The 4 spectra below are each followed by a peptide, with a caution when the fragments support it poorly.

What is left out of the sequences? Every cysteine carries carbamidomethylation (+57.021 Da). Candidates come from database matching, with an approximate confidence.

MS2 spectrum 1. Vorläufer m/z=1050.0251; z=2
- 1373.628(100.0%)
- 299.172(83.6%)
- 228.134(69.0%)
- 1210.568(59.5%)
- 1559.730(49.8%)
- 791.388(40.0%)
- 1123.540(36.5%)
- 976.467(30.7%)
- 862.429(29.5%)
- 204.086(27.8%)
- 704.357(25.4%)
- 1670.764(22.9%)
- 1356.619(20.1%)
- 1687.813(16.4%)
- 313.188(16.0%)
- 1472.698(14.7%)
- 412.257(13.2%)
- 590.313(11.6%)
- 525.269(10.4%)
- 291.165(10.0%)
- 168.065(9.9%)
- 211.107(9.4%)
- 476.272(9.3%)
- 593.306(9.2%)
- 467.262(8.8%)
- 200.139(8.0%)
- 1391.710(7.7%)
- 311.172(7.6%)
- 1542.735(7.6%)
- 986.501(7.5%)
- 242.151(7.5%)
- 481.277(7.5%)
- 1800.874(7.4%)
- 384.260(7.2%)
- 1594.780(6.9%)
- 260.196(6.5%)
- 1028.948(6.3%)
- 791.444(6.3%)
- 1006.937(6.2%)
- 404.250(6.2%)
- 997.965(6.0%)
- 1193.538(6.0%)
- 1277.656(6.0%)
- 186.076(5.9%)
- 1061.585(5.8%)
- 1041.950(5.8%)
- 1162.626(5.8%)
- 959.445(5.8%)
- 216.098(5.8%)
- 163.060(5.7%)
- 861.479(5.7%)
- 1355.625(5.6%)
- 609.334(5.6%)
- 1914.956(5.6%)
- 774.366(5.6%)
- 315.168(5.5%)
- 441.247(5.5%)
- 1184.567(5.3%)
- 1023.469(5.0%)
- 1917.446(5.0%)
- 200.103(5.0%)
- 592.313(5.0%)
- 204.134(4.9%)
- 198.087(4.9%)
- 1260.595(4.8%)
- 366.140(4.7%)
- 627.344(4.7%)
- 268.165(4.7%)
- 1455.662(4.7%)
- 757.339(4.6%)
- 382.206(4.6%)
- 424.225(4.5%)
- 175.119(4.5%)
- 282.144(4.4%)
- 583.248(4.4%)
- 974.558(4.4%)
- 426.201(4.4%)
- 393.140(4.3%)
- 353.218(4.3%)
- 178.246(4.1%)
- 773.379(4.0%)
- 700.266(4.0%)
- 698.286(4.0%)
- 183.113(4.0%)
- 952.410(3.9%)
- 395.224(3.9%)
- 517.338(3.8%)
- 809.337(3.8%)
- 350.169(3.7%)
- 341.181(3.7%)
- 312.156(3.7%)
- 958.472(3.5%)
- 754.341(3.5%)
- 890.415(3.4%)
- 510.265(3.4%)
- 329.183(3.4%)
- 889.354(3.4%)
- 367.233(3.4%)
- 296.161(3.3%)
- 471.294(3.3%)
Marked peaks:
mz,ion
260.20,y(2) +IK
476.27,y(4) +SE
590.31,y(5) +N
704.36,y(6) +N
791.39,y(7) +S
862.43,y(8) +A
976.47,y(9) +N
1123.54,y(10) +F
1210.57,y(11) +S
1373.63,y(12) +Y
1472.70,y(13) +V
1559.73,y(14) +S
1800.87,y(16) +LQ
228.13,b(2) +VQ
299.17,b(3) +A
412.26,b(4) +L
627.34,b(6) +QS
773.38,y(7)-H2O
774.37,y(7)-NH3
959.45,y(9)-NH3
1193.54,y(11)-NH3
1355.63,y(12)-H2O
1455.66,y(13)-NH3
1670.76,y(15)-NH3
211.11,b(2)-NH3
282.14,b(3)-NH3
395.22,b(4)-NH3
609.33,b(6)-H2O
200.14,a(2)
384.26,a(4)
198.09,QS-H2O internal
200.10,QA internal
216.10,QS internal
242.15,LQ internal
311.17,LQS-H2O internal
313.19,QAL internal
315.17,QSV internal
329.18,LQS internal
350.17,SVY internal
441.25,QALQ internal
What it could be:
1. VQALQSVYSFNASNNSEIK [0.99]
From protein: Leukotriene A(4) hydrolase (g.14319, A0A1B6EZ69)

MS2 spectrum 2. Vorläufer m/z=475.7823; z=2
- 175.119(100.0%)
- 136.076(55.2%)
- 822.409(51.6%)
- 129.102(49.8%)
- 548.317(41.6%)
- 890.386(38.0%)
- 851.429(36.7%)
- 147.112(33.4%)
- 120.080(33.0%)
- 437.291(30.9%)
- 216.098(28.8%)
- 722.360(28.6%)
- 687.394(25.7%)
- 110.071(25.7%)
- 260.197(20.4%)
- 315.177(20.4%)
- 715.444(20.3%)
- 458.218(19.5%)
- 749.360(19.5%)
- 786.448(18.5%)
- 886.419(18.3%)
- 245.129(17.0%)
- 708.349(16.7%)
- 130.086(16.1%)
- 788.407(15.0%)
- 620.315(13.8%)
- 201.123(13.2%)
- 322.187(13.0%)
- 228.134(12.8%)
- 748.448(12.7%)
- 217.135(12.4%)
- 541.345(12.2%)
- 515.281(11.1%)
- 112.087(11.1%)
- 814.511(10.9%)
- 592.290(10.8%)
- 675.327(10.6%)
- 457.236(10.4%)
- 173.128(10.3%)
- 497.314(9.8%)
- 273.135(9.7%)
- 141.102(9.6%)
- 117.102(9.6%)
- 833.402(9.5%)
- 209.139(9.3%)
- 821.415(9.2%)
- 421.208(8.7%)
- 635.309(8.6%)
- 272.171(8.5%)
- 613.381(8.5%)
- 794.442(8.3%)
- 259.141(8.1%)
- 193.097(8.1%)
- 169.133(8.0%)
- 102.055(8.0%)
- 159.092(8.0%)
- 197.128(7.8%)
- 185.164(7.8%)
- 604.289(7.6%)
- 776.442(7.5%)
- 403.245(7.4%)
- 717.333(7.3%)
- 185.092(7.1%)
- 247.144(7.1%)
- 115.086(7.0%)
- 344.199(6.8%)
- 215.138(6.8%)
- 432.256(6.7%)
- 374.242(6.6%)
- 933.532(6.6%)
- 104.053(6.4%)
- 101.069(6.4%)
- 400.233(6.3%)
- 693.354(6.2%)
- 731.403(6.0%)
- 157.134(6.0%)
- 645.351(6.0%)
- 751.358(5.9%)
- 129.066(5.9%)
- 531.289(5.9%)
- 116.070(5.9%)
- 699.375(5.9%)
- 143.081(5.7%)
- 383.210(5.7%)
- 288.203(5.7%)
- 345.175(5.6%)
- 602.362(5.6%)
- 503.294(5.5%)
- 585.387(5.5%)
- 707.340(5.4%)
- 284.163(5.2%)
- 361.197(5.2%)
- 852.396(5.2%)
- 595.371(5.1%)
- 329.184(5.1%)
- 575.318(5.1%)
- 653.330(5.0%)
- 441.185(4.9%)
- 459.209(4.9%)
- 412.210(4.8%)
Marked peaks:
mz,ion
175.12,y(1) +R
548.32,y(4) +PIY
247.14,b(2) +FV
403.25,b(3) +R
613.38,b(5) +PI
776.44,b(6) +Y
531.29,y(4)-NH3
687.39,y(5)-NH3
344.20,y(5)-NH3^2
595.37,b(5)-H2O
585.39,a(5)
748.45,a(6)
112.09,immonium R-NH3
120.08,immonium F
136.08,immonium Y
What it could be:
1. FVRPIYR [0.70]
2. anything else [0.30]

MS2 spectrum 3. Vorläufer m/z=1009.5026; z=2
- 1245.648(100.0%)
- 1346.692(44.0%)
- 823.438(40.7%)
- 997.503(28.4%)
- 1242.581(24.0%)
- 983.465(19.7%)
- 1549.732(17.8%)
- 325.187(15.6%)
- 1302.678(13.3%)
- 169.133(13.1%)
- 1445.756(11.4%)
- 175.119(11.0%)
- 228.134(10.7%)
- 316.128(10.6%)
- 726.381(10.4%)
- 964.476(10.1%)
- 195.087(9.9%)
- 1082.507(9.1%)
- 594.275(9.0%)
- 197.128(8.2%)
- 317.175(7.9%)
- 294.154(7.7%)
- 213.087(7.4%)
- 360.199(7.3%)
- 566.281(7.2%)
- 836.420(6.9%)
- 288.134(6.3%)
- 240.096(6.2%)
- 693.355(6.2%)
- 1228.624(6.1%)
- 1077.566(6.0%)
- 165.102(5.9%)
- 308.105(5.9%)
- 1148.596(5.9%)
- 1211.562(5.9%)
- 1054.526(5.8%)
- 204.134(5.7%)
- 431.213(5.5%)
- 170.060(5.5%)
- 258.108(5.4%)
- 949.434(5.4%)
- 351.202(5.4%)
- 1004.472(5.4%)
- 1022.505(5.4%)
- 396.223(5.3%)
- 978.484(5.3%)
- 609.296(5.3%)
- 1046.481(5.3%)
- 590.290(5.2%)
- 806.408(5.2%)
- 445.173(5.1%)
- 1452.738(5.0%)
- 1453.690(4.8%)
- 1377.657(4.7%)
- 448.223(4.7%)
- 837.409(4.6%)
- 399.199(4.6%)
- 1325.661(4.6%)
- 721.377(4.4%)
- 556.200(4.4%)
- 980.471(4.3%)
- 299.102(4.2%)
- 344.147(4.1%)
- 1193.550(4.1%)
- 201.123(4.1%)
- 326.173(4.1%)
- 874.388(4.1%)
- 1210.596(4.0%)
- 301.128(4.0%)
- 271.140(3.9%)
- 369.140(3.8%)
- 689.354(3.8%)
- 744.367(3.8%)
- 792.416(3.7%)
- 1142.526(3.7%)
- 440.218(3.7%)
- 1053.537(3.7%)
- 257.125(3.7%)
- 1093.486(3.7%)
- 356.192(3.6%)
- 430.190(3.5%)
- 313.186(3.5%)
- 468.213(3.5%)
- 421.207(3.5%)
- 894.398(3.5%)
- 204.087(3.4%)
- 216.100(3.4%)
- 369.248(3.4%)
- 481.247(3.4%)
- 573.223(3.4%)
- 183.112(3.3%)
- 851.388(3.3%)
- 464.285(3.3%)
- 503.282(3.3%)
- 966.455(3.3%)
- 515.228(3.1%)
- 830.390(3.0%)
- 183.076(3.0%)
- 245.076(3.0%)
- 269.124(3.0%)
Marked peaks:
mz,ion
175.12,y(1) +R
360.20,y(3) +QG
590.29,y(5) +TE
689.35,y(6) +V
836.42,y(7) +F
964.48,y(8) +Q
1077.57,y(9) +L
1148.60,y(10) +A
1245.65,y(11) +P
1346.69,y(12) +T
1445.76,y(13) +V
316.13,b(2) +WE
445.17,b(3) +E
573.22,b(4) +Q
1054.53,b(9)
566.28,y(10)-NH3^2
1228.62,y(11)-NH3
556.20,b(4)-NH3
288.13,a(2)
313.19,ALQ internal
What it could be:
1. WEEQVTPALQFVTEQGR [0.99]
From protein: Leukotriene A(4) hydrolase (g.14319, A0A1B6EZ69)
Probably co-isolated: GHVHYVVTEYGIAQLFGK (2+), giving b(2) 195.09, y(2) 204.13, b(3) 294.15, y(3) 351.20, b(4) 431.21, y(4) 464.29, b(5) 594.28, b(7) 792.42, b(9) 1022.51, b(11) 1242.58

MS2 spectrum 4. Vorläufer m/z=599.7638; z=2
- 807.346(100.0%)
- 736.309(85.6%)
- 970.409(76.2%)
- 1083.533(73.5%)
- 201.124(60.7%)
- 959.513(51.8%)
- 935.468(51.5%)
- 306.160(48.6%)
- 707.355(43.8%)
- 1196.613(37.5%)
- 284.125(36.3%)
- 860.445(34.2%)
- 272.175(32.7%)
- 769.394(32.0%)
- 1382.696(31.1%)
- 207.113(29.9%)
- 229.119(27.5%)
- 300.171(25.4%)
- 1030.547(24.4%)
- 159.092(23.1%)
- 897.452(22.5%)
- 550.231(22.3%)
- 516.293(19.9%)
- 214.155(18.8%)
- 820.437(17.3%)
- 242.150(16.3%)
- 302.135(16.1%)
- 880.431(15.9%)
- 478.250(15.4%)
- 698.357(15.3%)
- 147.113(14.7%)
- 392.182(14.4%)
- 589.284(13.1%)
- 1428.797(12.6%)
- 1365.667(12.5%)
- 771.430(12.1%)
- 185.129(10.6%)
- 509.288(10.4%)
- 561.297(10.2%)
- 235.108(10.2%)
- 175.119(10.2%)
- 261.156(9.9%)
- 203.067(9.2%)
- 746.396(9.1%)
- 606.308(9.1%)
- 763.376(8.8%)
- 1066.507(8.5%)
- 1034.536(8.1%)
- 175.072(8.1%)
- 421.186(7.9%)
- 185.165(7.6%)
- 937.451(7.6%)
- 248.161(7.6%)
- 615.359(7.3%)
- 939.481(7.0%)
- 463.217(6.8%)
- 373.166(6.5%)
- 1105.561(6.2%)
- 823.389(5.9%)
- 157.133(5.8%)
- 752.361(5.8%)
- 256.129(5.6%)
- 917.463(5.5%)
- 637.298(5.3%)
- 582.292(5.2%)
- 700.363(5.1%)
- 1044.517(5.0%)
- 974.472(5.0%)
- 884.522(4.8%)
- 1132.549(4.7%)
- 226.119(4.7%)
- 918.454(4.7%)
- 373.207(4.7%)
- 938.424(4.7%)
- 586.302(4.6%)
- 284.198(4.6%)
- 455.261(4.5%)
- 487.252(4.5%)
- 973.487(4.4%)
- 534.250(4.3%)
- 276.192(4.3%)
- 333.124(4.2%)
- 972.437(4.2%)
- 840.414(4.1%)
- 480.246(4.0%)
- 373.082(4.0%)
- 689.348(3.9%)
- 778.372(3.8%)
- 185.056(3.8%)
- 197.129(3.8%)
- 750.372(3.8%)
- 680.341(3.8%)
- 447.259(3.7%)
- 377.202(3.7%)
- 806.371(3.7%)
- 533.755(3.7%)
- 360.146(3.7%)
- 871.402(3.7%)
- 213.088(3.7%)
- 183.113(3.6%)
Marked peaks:
mz,ion
175.12,y(1) +R
306.16,y(2) +M
421.19,y(3) +D
550.23,y(4) +E
736.31,y(5) +W
807.35,y(6) +A
970.41,y(7) +Y
229.12,b(2) +DL
392.18,b(3) +Y
463.22,b(4) +A
360.15,y(5)-NH3^2
201.12,a(2)
159.09,immonium W
What it could be:
1. DLYAWEDMR [0.99]
From protein: Leukotriene A(4) hydrolase (g.14319, A0A1B6EZ69)

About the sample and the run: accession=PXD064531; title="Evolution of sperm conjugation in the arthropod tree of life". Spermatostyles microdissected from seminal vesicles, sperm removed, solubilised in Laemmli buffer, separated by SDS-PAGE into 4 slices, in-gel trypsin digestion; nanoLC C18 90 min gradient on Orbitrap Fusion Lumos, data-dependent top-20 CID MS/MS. Protein digestion was performed with trypsin. The data come from Orbitrap Fusion Lumos.